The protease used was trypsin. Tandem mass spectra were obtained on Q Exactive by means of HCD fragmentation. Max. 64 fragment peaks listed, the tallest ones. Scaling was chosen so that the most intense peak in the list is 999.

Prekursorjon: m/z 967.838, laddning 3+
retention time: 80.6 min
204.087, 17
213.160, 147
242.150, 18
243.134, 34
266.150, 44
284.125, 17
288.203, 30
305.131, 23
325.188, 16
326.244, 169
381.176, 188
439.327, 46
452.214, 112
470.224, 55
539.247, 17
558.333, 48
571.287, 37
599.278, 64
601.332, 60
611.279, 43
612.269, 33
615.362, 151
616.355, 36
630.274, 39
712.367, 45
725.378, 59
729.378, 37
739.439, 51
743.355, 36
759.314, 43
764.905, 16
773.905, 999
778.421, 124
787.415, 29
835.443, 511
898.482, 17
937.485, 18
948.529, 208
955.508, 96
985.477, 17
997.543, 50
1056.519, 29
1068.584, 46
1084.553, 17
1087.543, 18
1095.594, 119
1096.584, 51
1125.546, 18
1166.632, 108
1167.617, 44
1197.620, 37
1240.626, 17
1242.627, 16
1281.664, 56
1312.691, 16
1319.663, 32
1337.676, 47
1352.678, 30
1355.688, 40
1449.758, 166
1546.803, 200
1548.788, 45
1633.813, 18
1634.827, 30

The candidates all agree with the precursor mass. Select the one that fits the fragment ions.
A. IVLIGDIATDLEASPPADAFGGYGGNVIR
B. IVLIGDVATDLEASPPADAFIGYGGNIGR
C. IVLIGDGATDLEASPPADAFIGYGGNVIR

IVLIGDGATDLEASPPADAFIGYGGNVIR, option C.

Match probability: 99%
Peak identities: b2 (213.160) | internal-LE (243.134) | internal-PPA (266.150) | internal-PAD (284.125) | y2 (288.203) | b3 (326.244) | internal-PPAD (381.176) | b4 (439.327) | internal-PPADA (452.214) | y5 (558.333) | y6 (615.362) | y14^2 (725.378) | b8 (739.439) | y15-H2O^2 (764.905) | y15^2 (773.905) | y7 (778.421) | y8 (835.443) | b10-H2O (937.485) | y9 (948.529) | b10 (955.508) | b11 (1068.584) | y10 (1095.594) | y11 (1166.632) | b12 (1197.620) | y12 (1281.664) | b14-H2O (1337.676) | y13 (1352.678) | b14 (1355.688) | y14 (1449.758) | y15 (1546.803) | y16 (1633.813) | y16 M+1 (1634.827)